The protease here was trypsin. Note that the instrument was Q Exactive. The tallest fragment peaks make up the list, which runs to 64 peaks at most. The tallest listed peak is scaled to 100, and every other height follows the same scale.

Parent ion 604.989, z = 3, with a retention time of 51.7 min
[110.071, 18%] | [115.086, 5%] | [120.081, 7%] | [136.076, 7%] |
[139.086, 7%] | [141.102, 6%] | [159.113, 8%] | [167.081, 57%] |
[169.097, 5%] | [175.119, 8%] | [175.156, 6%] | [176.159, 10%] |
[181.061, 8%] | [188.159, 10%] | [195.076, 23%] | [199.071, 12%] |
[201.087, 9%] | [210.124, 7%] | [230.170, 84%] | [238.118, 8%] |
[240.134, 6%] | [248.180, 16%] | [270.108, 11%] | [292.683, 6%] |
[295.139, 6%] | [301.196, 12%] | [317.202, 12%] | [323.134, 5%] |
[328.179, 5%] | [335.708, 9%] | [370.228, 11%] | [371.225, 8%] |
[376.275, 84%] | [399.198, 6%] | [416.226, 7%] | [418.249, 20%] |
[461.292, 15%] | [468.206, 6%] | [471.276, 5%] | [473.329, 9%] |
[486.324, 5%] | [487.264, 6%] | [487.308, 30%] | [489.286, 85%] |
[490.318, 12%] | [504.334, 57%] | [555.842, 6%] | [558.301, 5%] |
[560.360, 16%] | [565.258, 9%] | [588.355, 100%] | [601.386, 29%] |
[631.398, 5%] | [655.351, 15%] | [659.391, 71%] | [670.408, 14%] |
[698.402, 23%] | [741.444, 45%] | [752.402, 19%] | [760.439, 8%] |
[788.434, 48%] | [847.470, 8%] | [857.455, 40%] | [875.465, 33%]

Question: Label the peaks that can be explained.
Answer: y1 +K[+229.1629] = 376.275; y2 +Q = 504.334; y3 +P = 601.386; y3(2+) = 301.196; b1 +[+229.1629]-S = 317.202; b2 +T = 418.249; b3 +A = 489.286; b4 +V = 588.355; b5 +A = 659.391; b6 +E = 788.434; b7 +S = 875.465; y2-H2O = 486.324; y2-NH3 = 487.308; y3-NH3(2+) = 292.683; y4-H3PO4 = 670.408; y4-H3PO4(2+) = 335.708; y5-H3PO4 = 741.444; y5-H3PO4(2+) = 371.225; b3-H2O = 471.276; b7-H2O = 857.455; a3 = 461.292; a4 = 560.360; a5 = 631.398; a6 = 760.439; a7 = 847.470; internal AE = 201.087; intact tag = 230.170

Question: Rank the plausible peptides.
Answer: [+229.1629]-STAVAESVAS[+79.9663]PQK[+229.1629], 99%

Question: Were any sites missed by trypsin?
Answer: None present.

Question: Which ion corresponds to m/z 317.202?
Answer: m/z 317.202: b1, the first residue (S), charge 1+.

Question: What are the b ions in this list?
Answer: b1, b2, b3, b4, b5, b6 and b7.

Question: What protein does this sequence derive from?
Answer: TP53-binding protein 1 (TP53BP1, Q12888), residues 1019 to 1031.